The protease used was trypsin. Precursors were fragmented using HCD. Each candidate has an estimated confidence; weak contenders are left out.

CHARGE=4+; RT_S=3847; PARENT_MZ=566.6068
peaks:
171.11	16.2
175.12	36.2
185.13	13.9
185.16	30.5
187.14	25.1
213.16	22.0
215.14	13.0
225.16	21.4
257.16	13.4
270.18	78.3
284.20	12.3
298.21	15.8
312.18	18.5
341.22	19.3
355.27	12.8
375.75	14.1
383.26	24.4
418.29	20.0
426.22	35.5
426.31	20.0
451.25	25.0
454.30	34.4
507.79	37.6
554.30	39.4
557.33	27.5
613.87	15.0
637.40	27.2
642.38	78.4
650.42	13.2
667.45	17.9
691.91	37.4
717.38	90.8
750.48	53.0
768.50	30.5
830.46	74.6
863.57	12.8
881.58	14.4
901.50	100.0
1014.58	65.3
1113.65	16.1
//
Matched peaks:
175.12: y1 +R
312.18: y2 +H
426.22: y3 +N
717.38: y5 +YK
830.46: y6 +L
901.50: y7 +A
451.25: y7++
1014.58: y8 +L
507.79: y8++
1113.65: y9 +V
557.33: y9++
613.87: y10++ +L
642.38: y11++ +G
691.91: y12++ +V
257.16: b2 +[+57.0215]-AK
667.45: b6
768.50: b7 +T
881.58: b8 +L
650.42: b6-NH3
750.48: b7-H2O
375.75: b7-H2O++
863.57: b8-H2O
171.11: int(GL)
185.13: int(LA)
185.16: int(LV-CO)
187.14: int(LT-CO)
213.16: int(LV)
215.14: int(LT)
270.18: int(LVG)
284.20: int(VLA)
298.21: int(LLA)
355.27: int(KLL)
383.26: int(LVGL)
426.31: int(KLLA)
Match: [+57.0215]-AKLLALTLVGLVLALYKNHR
Confidence in the match: 55%